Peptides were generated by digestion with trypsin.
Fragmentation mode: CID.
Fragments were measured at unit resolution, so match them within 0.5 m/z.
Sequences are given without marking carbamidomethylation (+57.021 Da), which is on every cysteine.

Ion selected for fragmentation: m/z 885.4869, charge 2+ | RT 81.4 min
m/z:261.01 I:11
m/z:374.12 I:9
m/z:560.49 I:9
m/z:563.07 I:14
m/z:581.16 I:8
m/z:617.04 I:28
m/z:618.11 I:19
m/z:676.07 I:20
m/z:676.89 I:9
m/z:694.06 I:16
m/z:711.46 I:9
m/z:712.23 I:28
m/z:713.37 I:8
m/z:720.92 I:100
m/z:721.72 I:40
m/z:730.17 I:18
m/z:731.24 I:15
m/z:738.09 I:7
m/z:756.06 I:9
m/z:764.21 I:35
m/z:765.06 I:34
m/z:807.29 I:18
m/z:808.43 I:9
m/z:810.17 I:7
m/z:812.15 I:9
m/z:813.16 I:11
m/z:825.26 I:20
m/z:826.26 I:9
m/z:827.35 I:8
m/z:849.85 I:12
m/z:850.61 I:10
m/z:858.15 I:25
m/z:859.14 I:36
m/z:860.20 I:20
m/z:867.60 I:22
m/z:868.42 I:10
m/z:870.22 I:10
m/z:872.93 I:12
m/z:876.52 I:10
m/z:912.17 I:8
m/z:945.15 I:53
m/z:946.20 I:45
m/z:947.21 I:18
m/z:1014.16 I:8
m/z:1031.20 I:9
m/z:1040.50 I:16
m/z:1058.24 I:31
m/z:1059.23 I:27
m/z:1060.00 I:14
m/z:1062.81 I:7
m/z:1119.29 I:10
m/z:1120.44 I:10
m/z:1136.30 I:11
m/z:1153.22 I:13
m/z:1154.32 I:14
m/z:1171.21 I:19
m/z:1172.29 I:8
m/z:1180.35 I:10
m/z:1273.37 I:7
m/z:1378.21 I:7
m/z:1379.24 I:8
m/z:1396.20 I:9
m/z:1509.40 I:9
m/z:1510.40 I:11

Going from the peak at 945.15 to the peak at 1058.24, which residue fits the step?
The residue mass of leucine or isoleucine (L/I) is 113.08, which matches the gap of 113.09.

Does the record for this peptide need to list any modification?
None to report.

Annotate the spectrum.
y3 261.01, y4 374.12, y6 617.04, y7 730.17, y8 858.15, y9 945.15, y10 1058.24, y11 1171.21, y14 2+ 720.92, y15 2+ 764.21, b7 712.23, b8 825.26, b9 912.17, y11-NH3 1154.32, b6-H2O 581.16, b7-H2O 694.06, b8-H2O 807.29, b11-NH3 1136.30, b13-NH3 1379.24, precursor-H2O 2+ 876.52, b7 iso1 713.37, b8-H2O iso1 808.43, b8 iso1 826.26, y11 iso1 1172.29

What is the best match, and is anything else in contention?
ELSPATLLSQLNEIGGK, very strong

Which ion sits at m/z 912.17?
m/z 912.17 is b9: the first 9 residues (ELSPATLLS), charge 1+.

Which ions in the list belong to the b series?
b7, b8 and b9.

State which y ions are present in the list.
y3, y4, y6, y7, y8, y9, y10, y11, y14 and y15.